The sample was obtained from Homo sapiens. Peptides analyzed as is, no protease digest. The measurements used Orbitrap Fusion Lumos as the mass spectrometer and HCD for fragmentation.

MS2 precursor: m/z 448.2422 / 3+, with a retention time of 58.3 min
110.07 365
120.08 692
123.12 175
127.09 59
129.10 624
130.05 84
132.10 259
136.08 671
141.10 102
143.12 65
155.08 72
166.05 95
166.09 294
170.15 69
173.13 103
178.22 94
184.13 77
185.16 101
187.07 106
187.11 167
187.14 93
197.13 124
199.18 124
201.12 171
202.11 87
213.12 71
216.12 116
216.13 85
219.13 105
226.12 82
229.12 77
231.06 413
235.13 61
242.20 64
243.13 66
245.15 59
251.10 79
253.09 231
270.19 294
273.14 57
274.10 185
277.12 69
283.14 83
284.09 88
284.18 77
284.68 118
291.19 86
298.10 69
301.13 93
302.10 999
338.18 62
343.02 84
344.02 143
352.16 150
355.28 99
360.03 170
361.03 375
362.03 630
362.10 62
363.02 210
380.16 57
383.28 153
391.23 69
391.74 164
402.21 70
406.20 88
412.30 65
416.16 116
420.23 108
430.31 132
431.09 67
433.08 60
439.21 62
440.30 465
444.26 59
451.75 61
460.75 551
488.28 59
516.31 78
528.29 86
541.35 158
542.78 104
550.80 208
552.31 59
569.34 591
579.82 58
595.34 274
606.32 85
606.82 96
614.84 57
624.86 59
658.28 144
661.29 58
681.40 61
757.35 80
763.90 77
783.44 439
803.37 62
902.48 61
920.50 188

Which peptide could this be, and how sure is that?
RLLGEVDHYQL (99%)

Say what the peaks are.
y1 (132.10), b2 (270.19), b3 (383.28), b4 (440.30), b5 (569.34), b7 (783.44), b8 (920.50), b8 2+ (460.75), b10 2+ (606.32), y2-NH3 (243.13), y3-NH3 (406.20), y5-NH3 (658.28), y6-NH3 (757.35), b2-NH3 2+ (127.09), b5-NH3 (552.31), b8-H2O (902.48), b8-H2O 2+ (451.75), a2 (242.20), a3 (355.28), a4 (412.30), a5 (541.35), int(VDH) (352.16), int(DHY) (416.16), immonium H (110.07), immonium Y (136.08), b10 2+ M+1 (606.82)

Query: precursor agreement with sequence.
By calculation the m/z is 448.2420, which means an error of +0.5 ppm.

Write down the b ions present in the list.
b2, b3, b4, b5, b7, b8 and b10.